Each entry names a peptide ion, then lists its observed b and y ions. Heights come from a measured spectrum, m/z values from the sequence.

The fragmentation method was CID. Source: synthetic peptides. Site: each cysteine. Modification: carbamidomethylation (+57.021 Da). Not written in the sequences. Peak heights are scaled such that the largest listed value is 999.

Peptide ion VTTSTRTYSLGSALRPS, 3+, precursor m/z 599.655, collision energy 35
(201.123, 23) "b2";(203.103, 84) "y2";(272.166, 3) "y5^2";(302.171, 2) "b3";(315.682, 10) "y6^2";(323.680, 1) "b6^2";(344.193, 13) "y7^2";(359.204, 78) "y3"
(374.203, 2) "b7^2";(389.203, 3) "b4";(400.735, 18) "y8^2";(444.251, 20) "y9^2";(455.735, 32) "b8^2";(472.288, 296) "y4";(490.251, 27) "b5";(499.251, 37) "b9^2"
(525.783, 21) "y10^2";(543.325, 108) "y5";(555.793, 110) "b10^2";(576.306, 14) "y11^2";(584.304, 64) "b11^2";(627.820, 38) "b12^2";(630.357, 103) "y6";(646.352, 31) "b6"
(654.357, 278) "y12^2";(663.338, 214) "b13^2";(687.378, 247) "y7";(704.881, 65) "y13^2";(719.880, 115) "b14^2";(747.400, 14) "b7";(748.397, 44) "y14^2";(797.931, 999) "b15^2"
(798.921, 606) "y15^2";(800.462, 122) "y8";(846.457, 118) "b16^2";(849.444, 16) "y16^2";(887.495, 23) "y9";(910.463, 26) "b8";(997.495, 36) "b9";(1050.558, 3) "y10"
(1110.579, 13) "b10";(1151.605, 1) "y11";(1167.600, 5) "b11";(1307.707, 1) "y12";(1325.670, 1) "b13"

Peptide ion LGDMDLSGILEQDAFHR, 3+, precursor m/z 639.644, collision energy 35
(230.127, 10) "y3^2";(265.645, 8) "y4^2";(286.140, 86) "b3";(312.178, 15) "y2";(387.188, 22) "y6^2";(417.180, 58) "b4";(451.709, 22) "y7^2";(459.246, 65) "y3"
(508.251, 125) "y8^2";(530.283, 105) "y4";(532.207, 69) "b5";(564.793, 59) "y9^2";(593.304, 114) "y10^2";(645.291, 24) "b6";(645.310, 24) "y5";(693.362, 266) "y12^2"
(732.323, 54) "b7";(750.876, 579) "y13^2";(773.369, 153) "y6";(789.345, 103) "b8";(816.396, 518) "y14^2";(871.906, 10) "b16^2";(873.909, 859) "y15^2";(902.411, 999) "y7"
(902.420, 999) "y16^2";(902.429, 999) "b9";(1015.496, 25) "y8";(1015.513, 25) "b10";(1185.601, 2) "y10";(1272.614, 10) "b12";(1272.633, 10) "y11";(1385.717, 2) "y12"
(1387.641, 2) "b13";(1458.678, 2) "b14";(1631.785, 1) "y14"

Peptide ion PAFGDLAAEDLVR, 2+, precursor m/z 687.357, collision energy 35
(274.187, 45) "y2";(316.166, 77) "b3";(373.187, 58) "b4";(387.211, 182) "y7^2";(387.271, 182) "y3";(488.214, 459) "b5";(501.267, 3) "y9^2";(502.298, 185) "y4"
(529.777, 6) "y10^2";(601.298, 222) "b6";(603.312, 121) "y11^2";(631.341, 286) "y5";(638.830, 24) "y12^2";(672.335, 260) "b7";(702.378, 800) "y6";(743.372, 107) "b8"
(773.415, 999) "y7";(872.415, 102) "b9";(886.499, 626) "y8";(987.442, 156) "b10";(1001.526, 237) "y9";(1058.548, 514) "y10";(1100.526, 44) "b11";(1199.594, 83) "b12"
(1205.616, 710) "y11";(1276.653, 110) "y12"

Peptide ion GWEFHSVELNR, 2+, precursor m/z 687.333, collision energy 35
(244.108, 197) "b2";(289.162, 45) "y2";(315.682, 1) "y5^2";(329.143, 1) "b5^2";(359.198, 1) "y6^2";(372.659, 17) "b6^2";(373.151, 126) "b3";(402.246, 177) "y3"
(422.193, 1) "b7^2";(427.728, 164) "y7^2";(486.714, 1) "b8^2";(501.262, 217) "y8^2";(520.219, 40) "b4";(531.289, 280) "y4";(543.256, 2) "b9^2";(565.783, 245) "y9^2"
(600.278, 8) "b10^2";(630.357, 327) "y5";(657.278, 396) "b5";(658.823, 107) "y10^2";(717.389, 999) "y6";(744.310, 130) "b6";(843.378, 98) "b7";(854.448, 758) "y7"
(972.421, 161) "b8";(1001.516, 374) "y8";(1085.505, 51) "b9";(1130.559, 122) "y9";(1199.548, 62) "b10"

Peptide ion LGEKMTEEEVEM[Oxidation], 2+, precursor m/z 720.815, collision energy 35
(295.096, 209) "y2";(300.155, 19) "b3";(394.164, 141) "y3";(395.194, 18) "b7^2";(428.250, 41) "b4";(459.715, 5) "b8^2";(523.207, 125) "y4";(524.237, 59) "b9^2"
(559.291, 102) "b5";(571.241, 22) "y9^2";(573.771, 63) "b10^2";(635.763, 25) "y10^2";(638.292, 142) "b11^2";(652.249, 152) "y5";(660.339, 170) "b6";(664.273, 24) "y11^2"
(781.292, 109) "y6";(789.381, 294) "b7";(882.340, 97) "y7";(918.424, 340) "b8";(1013.380, 59) "y8";(1047.466, 408) "b9";(1141.475, 33) "y9";(1146.535, 999) "b10"
(1270.518, 6) "y10";(1275.577, 564) "b11";(1327.539, 6) "y11"

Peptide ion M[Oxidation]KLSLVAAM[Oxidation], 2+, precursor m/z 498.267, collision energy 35
(166.053, 547) "y1";(237.090, 335) "y2";(238.631, 3) "b4^2";(276.138, 81) "b2";(295.173, 20) "b5^2";(308.127, 700) "y3";(380.225, 65) "b7^2";(389.222, 125) "b3"
(407.196, 295) "y4";(415.744, 136) "b8^2";(476.254, 313) "b4";(520.280, 80) "y5";(589.338, 222) "b5";(607.312, 105) "y6";(688.406, 999) "b6";(720.396, 165) "y7"
(759.443, 480) "b7";(830.480, 904) "b8";(848.491, 13) "y8"

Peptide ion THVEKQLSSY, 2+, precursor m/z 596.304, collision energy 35
(182.081, 53) "y1";(239.114, 537) "b2";(269.113, 144) "y2";(298.164, 2) "b5^2";(338.182, 348) "b3";(356.145, 60) "y3";(363.195, 10) "y6^2";(418.735, 39) "b7^2"
(427.716, 10) "y7^2";(462.251, 126) "b8^2";(467.225, 147) "b4";(469.229, 34) "y4";(477.251, 1) "y8^2";(505.767, 320) "b9^2";(545.780, 250) "y9^2";(723.378, 71) "b6"
(725.383, 155) "y6";(836.462, 383) "b7";(854.425, 428) "y7";(923.495, 187) "b8";(953.494, 999) "y8";(1010.527, 25) "b9";(1090.553, 1) "y9"

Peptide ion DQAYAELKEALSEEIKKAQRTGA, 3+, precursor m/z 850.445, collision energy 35
(244.093, 41) "b2";(248.124, 1) "y3";(302.164, 4) "y6^2";(315.130, 110) "b3";(366.212, 27) "y7^2";(404.225, 26) "y4";(430.259, 43) "y8^2";(460.230, 21) "b8^2"
(478.193, 30) "b4";(486.801, 65) "y9^2";(532.284, 101) "y5";(549.230, 35) "b5";(551.322, 75) "y10^2";(560.269, 20) "b10^2";(603.321, 301) "y6";(615.844, 35) "y11^2"
(659.360, 127) "y12^2";(660.328, 36) "b12^2";(678.273, 67) "b6";(715.902, 75) "y13^2";(724.849, 56) "b13^2";(731.416, 433) "y7";(751.420, 188) "y14^2";(789.370, 62) "b14^2"
(791.357, 188) "b7";(815.942, 442) "y15^2";(859.511, 153) "y8";(879.989, 241) "y16^2";(919.452, 36) "b8";(936.531, 456) "y17^2";(972.595, 109) "y9";(974.007, 144) "b17^2"
(1001.052, 518) "y18^2";(1009.526, 90) "b18^2";(1036.571, 999) "y19^2";(1048.495, 53) "b9";(1073.555, 75) "b19^2";(1101.637, 69) "y10";(1118.103, 746) "y20^2";(1119.532, 187) "b10"
(1151.605, 40) "b20^2";(1153.621, 758) "y21^2";(1217.651, 15) "y22^2";(1230.640, 24) "b22^2";(1230.680, 24) "y11";(1232.616, 31) "b11";(1317.712, 57) "y12";(1319.648, 25) "b12"
(1430.796, 22) "y13";(1448.690, 21) "b13";(1501.833, 16) "y14";(1577.733, 24) "b14";(1630.876, 9) "y15";(1690.817, 22) "b15";(1818.912, 5) "b16";(1872.055, 1) "y17"

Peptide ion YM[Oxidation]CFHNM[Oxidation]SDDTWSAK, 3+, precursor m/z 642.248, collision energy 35
(218.150, 8) "y2";(246.134, 1) "y4^2";(305.182, 23) "y3";(311.106, 66) "b2";(354.172, 1) "y6^2";(378.136, 7) "b5^2";(411.685, 1) "y7^2";(435.157, 43) "b6^2"
(455.201, 5) "y8^2";(471.137, 22) "b3";(491.261, 23) "y4";(508.675, 55) "b7^2";(528.719, 9) "y9^2";(552.191, 21) "b8^2";(585.740, 58) "y10^2";(592.309, 91) "y5"
(609.704, 73) "b9^2";(618.205, 16) "b4";(654.270, 108) "y11^2";(667.218, 47) "b10^2";(707.336, 83) "y6";(717.742, 11) "b11^2";(727.804, 142) "y12^2";(755.264, 43) "b5"
(807.819, 999) "y13^2";(810.781, 9) "b12^2";(822.363, 66) "y7";(854.297, 10) "b13^2";(869.307, 13) "b6";(881.337, 273) "y14^2";(889.816, 5) "b14^2";(909.395, 112) "y8"
(1016.342, 3) "b7";(1056.430, 20) "y9";(1103.374, 1) "b8";(1170.473, 25) "y10";(1218.401, 1) "b9";(1307.532, 2) "y11";(1333.428, 2) "b10";(1434.476, 2) "b11"
(1454.600, 1) "y12";(1614.631, 1) "y13"

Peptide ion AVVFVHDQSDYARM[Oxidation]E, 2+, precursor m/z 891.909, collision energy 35
(270.181, 65) "b3";(295.096, 13) "y2";(417.250, 246) "b4";(444.182, 2) "y7^2";(451.197, 80) "y3";(492.251, 5) "b9^2";(508.211, 3) "y8^2";(516.318, 149) "b5"
(522.234, 87) "y4";(631.296, 6) "b11^2";(634.254, 449) "y10^2";(653.377, 290) "b6";(683.788, 229) "y11^2";(685.297, 726) "y5";(744.865, 236) "b13^2";(757.322, 343) "y12^2"
(768.404, 368) "b7";(800.324, 134) "y6";(806.857, 475) "y13^2";(818.383, 284) "b14^2";(856.391, 28) "y14^2";(887.356, 1) "y7";(896.462, 87) "b8";(983.495, 101) "b9"
(1015.415, 419) "y8";(1098.521, 628) "b10";(1130.442, 695) "y9";(1261.585, 136) "b11";(1267.501, 999) "y10";(1332.622, 133) "b12";(1366.569, 231) "y11";(1488.723, 32) "b13"
(1513.638, 109) "y12";(1612.706, 14) "y13";(1635.758, 1) "b14"

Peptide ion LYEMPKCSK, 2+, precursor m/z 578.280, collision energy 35
(234.145, 23) "y2";(277.155, 379) "b2";(310.165, 31) "y5^2";(375.685, 58) "y6^2";(394.175, 97) "y3";(406.197, 429) "b3";(440.207, 276) "y7^2";(505.228, 12) "b8^2"
(521.738, 407) "y8^2";(522.270, 277) "y4";(537.238, 107) "b4";(619.323, 999) "y5";(634.291, 8) "b5";(750.364, 634) "y6";(762.385, 11) "b6";(879.406, 878) "y7"
(922.416, 25) "b7";(1009.448, 60) "b8";(1042.470, 54) "y8"